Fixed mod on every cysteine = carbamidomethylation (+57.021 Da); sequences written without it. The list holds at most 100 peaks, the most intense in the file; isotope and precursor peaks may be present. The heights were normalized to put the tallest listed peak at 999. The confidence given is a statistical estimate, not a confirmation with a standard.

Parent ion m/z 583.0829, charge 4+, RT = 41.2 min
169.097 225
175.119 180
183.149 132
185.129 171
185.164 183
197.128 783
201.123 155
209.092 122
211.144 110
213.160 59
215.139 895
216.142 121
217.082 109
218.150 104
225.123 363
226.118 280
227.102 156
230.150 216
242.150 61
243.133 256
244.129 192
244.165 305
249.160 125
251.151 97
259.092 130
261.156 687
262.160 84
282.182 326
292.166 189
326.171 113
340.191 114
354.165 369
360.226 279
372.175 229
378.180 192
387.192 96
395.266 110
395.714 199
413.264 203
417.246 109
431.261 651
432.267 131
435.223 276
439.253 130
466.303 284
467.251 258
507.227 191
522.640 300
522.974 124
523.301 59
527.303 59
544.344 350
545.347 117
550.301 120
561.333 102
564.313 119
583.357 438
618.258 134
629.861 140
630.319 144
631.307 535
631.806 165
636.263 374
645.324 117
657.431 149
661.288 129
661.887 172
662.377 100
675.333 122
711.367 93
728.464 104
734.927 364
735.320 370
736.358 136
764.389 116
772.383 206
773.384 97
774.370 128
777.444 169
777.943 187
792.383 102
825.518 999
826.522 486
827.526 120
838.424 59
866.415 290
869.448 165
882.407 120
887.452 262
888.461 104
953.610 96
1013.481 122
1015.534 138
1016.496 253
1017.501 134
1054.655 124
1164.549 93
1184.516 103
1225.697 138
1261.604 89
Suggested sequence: ELELYKEELQTKPALLAVNK (confidence 99%)
Mods: none; Formula: C106H177N25O33; Precursor mass error: +3.6 ppm; Matched intensity: 45%; Backbone bonds with an ion: 13 of 19; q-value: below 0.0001; Source protein: GTP-binding protein 10 (GTPBP10, A4D1E9); Neutral mass: 2328.302 Da; Residues whose order the peaks leave open: E1-L2, L4-Y5, E7-Q10, N19-K20
Fragment ions: 261.156 (y2); 360.226 (y3); 431.261 (y4); 544.344 (y5); 657.431 (y6); 728.464 (y7); 825.518 (y8); 413.264 (y8++); 953.610 (y9); 1054.655 (y10); 777.444 (y14++); 561.333 (y15+++); 243.133 (b2); 372.175 (b3); 244.129 (y2-NH3); 225.123 (b2-H2O); 354.165 (b3-H2O); 467.251 (b4-H2O); 630.319 (b5-H2O); 887.452 (b7-H2O); 1016.496 (b8-H2O); 215.139 (a2); 282.182 (PAL internal); 395.266 (PALL internal); 466.303 (PALLA internal); 216.142 (a2 13C); 262.160 (y2 13C); 432.267 (y4 13C); 545.347 (y5 13C); 777.943 (y14++ 13C); 826.522 (y8 13C); 827.526 (y8 13C2); 888.461 (b7-H2O 13C); 1017.501 (b8-H2O 13C)

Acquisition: Species of origin: Homo sapiens. Conditions of this sample: strain: HEK293T; material: cells; treatment: paclitaxel (mitotic arrest); time: mitosis; medium: DMEM with 10% fetal bovine serum; extract: anti-FLAG immunoprecipitation, in-gel digest. Enzyme: trypsin. The fragmentation method was HCD, and the measurements were made on Q Exactive HF.